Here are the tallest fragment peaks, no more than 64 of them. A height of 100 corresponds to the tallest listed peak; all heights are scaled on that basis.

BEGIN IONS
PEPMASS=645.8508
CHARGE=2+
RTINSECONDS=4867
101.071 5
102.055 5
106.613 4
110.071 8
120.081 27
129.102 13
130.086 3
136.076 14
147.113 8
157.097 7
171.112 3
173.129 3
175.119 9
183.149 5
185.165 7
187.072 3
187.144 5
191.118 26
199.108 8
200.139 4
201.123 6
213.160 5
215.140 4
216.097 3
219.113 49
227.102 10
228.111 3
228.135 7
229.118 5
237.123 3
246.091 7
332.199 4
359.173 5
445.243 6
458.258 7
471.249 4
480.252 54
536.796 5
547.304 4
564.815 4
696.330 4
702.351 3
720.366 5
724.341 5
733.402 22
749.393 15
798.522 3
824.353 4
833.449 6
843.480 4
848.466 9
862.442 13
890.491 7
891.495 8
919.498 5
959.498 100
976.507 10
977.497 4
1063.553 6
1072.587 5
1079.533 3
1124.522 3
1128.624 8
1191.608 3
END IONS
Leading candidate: AFIPESVQLMR
How sure: 90%
Elemental formula: C58H95N15O16S | Monoisotopic mass: 1289.6802 Da | Bond coverage: 6 of 10 | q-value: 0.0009
Ion assignments: 101.071 imm(Q), 102.055 imm(E), 120.081 imm(F), 175.119 y_1+, 191.118 a_2+, 199.108 internal-PE-CO, 200.139 internal-VQ-CO, 219.113 b_2+, 227.102 internal-PE, 228.135 internal-VQ, 332.199 b_3+, 471.249 y_8-H2O++, 480.252 y_8++, 536.796 y_9++, 547.304 y_4+, 733.402 y_6+, 862.442 y_7+, 959.498 y_8+, 1072.587 y_9+

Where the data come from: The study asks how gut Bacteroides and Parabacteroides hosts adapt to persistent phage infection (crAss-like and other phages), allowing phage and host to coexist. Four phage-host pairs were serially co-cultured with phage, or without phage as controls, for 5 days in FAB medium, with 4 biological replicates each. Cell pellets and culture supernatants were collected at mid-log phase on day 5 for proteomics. The protein sample was treated with trypsin for digestion. The measurements used Orbitrap Exploris 480 as the mass spectrometer and HCD for fragmentation.